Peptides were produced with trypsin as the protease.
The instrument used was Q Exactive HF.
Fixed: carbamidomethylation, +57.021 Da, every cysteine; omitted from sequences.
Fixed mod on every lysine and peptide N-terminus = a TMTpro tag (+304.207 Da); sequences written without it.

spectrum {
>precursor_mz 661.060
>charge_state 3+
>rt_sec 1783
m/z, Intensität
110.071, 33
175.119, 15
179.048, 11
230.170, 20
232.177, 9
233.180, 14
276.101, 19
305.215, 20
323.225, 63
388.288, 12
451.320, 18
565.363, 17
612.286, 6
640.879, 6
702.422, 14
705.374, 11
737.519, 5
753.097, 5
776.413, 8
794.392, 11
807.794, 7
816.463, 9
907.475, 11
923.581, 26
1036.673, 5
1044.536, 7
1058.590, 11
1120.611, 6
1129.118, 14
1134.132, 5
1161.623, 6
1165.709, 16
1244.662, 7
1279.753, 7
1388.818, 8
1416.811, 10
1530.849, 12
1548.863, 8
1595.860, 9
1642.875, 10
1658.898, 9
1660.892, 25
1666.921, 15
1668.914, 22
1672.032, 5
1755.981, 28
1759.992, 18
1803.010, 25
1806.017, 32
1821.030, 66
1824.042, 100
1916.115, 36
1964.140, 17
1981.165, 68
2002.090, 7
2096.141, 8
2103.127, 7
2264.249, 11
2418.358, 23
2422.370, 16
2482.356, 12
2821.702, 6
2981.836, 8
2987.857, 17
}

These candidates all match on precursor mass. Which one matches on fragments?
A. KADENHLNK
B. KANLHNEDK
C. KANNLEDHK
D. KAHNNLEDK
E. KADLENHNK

Select E (KADLENHNK). The number of matched b and y ions is 8 for A, 4 for B, 4 for C, 4 for D and 13 for E.

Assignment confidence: 99%
Interpreted peaks:
451.320 → y1 +K
565.363 → y2 +N
702.422 → y3 +H
816.463 → y4 +N
1058.590 → y6 +LE
1244.662 → y8 +AD
737.519 → b1 +K
923.581 → b3 +AD
1036.673 → b4 +L
1165.709 → b5 +E
1279.753 → b6 +N
1416.811 → b7 +H
1530.849 → b8 +N
1388.818 → a7
1981.165 → precursor
110.071 → imm. H
305.215 → cleaved tag